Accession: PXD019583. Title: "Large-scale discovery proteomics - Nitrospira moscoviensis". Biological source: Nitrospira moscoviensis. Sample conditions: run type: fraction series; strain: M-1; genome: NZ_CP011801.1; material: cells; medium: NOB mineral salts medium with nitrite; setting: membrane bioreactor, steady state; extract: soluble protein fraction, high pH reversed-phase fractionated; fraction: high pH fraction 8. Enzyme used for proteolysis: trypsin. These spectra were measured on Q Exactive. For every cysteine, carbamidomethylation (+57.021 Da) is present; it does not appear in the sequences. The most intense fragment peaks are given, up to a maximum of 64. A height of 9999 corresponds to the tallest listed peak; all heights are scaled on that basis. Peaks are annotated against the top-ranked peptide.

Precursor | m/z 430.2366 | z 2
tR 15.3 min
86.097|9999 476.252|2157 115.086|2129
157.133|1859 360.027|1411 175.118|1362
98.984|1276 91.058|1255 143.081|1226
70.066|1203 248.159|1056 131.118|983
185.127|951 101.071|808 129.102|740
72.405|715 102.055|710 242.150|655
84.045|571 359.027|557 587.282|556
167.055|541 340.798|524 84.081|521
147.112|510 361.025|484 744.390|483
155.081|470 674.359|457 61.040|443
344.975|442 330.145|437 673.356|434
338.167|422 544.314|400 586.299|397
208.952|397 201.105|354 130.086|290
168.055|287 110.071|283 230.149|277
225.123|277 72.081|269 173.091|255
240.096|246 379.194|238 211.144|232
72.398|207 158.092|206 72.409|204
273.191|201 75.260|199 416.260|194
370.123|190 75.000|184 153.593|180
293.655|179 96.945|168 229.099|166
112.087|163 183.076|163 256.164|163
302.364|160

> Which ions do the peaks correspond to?
147.11 = y1 | 248.16 = y2 | 379.19 = y3 | 476.25 = y4 | 143.08 = b2 | 256.16 = b3 | 129.10 = y1-H2O | 130.09 = y1-NH3 | 230.15 = y2-H2O | 586.30 = y5-H2O | 587.28 = y5-NH3 | 293.66 = y5-H2O++ | 115.09 = a2 | 157.13 = internal AL-CO | 185.13 = internal AL | 201.11 = internal PM-CO | 229.10 = internal PM | 242.15 = internal LQ | 330.15 = internal PMT | 70.07 = Imm-P | 84.05 = Imm-Q-NH3 | 84.08 = Imm-K-NH3 | 86.10 = Imm-L/I | 101.07 = Imm-Q

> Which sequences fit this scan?
1. AALQPMTK (99%)

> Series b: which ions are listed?
b2 and b3.

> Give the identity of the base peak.
The peak at m/z 86.097 is assigned to Imm-L/I, which represents the immonium ion of leucine or isoleucine.